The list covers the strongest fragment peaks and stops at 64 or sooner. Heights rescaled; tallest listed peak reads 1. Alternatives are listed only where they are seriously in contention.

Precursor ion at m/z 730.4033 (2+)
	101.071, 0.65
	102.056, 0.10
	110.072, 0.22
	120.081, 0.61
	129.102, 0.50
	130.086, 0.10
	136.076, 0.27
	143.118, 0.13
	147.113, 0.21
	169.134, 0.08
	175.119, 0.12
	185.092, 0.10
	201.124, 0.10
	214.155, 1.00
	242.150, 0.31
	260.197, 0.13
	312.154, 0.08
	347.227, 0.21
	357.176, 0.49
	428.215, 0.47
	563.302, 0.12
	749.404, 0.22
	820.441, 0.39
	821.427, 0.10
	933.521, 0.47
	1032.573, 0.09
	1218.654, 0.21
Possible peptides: {"(+57.02)-ALDAVIASVTDSLK": "70%", "another sequence or form": "30%"}
Marked peaks:
	101.071, 0.65 [a1]
	102.056, 0.10 [?]
	110.072, 0.22 [?]
	120.081, 0.61 [?]
	129.102, 0.50 [y1-18]
	130.086, 0.10 [y1-17]
	136.076, 0.27 [?]
	143.118, 0.13 [?]
	147.113, 0.21 [y1]
	169.134, 0.08 [?]
	175.119, 0.12 [?]
	185.092, 0.10 [?]
	201.124, 0.10 [internal-VT]
	214.155, 1.00 [a2]
	242.150, 0.31 [b2]
	260.197, 0.13 [y2]
	312.154, 0.08 [?]
	347.227, 0.21 [y3]
	357.176, 0.49 [b3]
	428.215, 0.47 [b4]
	563.302, 0.12 [y5]
	749.404, 0.22 [y7]
	820.441, 0.39 [y8]
	821.427, 0.10 [?]
	933.521, 0.47 [y9]
	1032.573, 0.09 [?]
	1218.654, 0.21 [y12]

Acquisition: The proteins were cleaved with trypsin. Fragmentation by HCD; spectra measured on Q Exactive HF.